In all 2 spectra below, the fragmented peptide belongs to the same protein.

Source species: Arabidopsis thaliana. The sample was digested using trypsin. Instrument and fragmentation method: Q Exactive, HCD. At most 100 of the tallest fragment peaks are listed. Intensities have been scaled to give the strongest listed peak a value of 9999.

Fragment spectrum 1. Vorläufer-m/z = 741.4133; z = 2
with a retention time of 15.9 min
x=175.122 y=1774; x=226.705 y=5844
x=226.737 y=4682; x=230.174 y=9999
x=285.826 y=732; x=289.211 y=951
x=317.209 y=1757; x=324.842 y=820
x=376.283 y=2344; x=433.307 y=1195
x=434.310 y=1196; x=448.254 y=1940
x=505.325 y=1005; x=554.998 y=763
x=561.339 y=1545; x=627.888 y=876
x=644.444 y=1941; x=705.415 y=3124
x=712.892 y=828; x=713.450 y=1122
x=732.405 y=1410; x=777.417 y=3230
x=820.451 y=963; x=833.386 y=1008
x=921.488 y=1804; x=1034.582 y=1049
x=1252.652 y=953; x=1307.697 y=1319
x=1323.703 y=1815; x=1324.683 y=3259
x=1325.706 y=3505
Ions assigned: 376.28 y1 +K[TMT6plex], 505.33 y2 +E, 705.42 y4 +AE, 820.45 y5 +D, 921.49 y6 +T, 1034.58 y7 +I, 317.21 b1 +[TMT6plex]-S, 448.25 b2 +M, 561.34 b3 +I, 777.42 b5 +TD, 289.21 a1, 732.41 precursor-H2O++, 230.17 tag ion
Match: [TMT6plex]-SMITDAEEK[TMT6plex] (0.99)

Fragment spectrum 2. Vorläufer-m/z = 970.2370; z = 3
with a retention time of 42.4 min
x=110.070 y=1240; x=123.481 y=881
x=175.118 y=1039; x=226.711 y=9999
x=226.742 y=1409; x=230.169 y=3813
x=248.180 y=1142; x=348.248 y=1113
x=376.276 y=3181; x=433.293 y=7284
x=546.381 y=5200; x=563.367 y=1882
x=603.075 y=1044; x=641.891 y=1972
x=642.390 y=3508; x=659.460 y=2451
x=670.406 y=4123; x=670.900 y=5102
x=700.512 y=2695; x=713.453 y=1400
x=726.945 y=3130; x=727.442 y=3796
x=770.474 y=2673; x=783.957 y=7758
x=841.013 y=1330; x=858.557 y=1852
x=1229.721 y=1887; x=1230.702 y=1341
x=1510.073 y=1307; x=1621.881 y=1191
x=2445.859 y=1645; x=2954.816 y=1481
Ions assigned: 376.28 y1 +K[TMT6plex], 433.29 y2 +G, 546.38 y3 +I, 659.46 y4 +L, 858.56 y6 +AQ, 1229.72 y10, 700.51 b2 +[TMT6plex]-IK[TMT6plex], 641.89 b8++, 670.41 b9++ +G, 726.95 b10++ +L, 783.96 b11++ +N, 230.17 tag ion, 670.90 b9++ isotope, 727.44 b10++ isotope
Match: [TMT6plex]-IK[TMT6plex]PEAGVEGLNIADNAAQLIGK[TMT6plex] (0.99)

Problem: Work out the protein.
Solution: Cysteine synthase, chloroplastic/chromoplastic (OASB, P47999).

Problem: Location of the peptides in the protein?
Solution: IKPEAGVEGLNIADNAAQLIGK (64-85), SMITDAEEK (122-130).

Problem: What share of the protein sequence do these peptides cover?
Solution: 8% of the protein: 31 of 392 residues.